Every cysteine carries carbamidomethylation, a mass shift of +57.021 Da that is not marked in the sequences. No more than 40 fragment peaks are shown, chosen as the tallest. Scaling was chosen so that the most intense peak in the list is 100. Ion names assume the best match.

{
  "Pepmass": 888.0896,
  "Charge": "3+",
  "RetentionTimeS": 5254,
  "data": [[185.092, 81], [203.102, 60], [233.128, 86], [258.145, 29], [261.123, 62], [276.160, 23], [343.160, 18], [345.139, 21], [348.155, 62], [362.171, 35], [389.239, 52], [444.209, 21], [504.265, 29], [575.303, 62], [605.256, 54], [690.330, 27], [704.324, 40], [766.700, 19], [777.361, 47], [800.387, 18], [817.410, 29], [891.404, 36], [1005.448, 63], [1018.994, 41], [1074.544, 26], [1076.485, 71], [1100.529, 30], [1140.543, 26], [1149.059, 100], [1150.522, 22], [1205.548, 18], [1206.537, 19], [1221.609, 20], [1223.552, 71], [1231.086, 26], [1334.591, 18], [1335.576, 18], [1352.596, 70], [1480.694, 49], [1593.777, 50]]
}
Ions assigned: y3 (389.24) | y4 (504.27) | y5 (575.30) | y6 (690.33) | y7 (777.36) | y8 (891.40) | y9 (1005.45) | y10 (1076.49) | y11 (1223.55) | y12 (1352.60) | y13 (1480.69) | y14 (1593.78) | y18++ (1018.99) | y19++ (1100.53) | y20++ (1149.06) | b2 (203.10) | y2-H2O (258.15) | y11-H2O (1205.55) | y11-NH3 (1206.54) | y12-H2O (1334.59) | y12-NH3 (1335.58) | y20-NH3++ (1140.54) | b2-H2O (185.09) | b3-H2O (348.16) | int YP-CO (233.13) | int YP (261.12) | int NEV (343.16) | int TNE (345.14) | int TYP (362.17) | int TNEV (444.21) | int PYTNE (605.26) | int PYTNEV (704.32)
Assignment: TTYPYTNEVLKEFANNSDADLEK (confidence 99%)
Theoretical neutral mass: 2661.2446 Da
Error: +0.9 ppm
Intensity explained: 89%
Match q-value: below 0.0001
Source protein: NAD-dependent succinate-semialdehyde dehydrogenase (IGS65_007430, A0AAX1K196)
Location: 5-27
Protein's organism: Streptococcus mutans
Precursor neutral mass: 2661.247 Da
Residues whose order the peaks leave open: T6-V9, L21-K23

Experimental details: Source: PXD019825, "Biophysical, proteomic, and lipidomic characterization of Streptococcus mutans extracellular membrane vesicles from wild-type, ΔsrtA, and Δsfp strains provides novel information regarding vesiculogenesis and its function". Sample: Streptococcus mutans serotype C. Sample conditions: material: cytoplasmic membrane; medium: Terleckyj defined medium; genotype: sfp deletion. Cleaved with trypsin. The measurements were made on Q Exactive HF.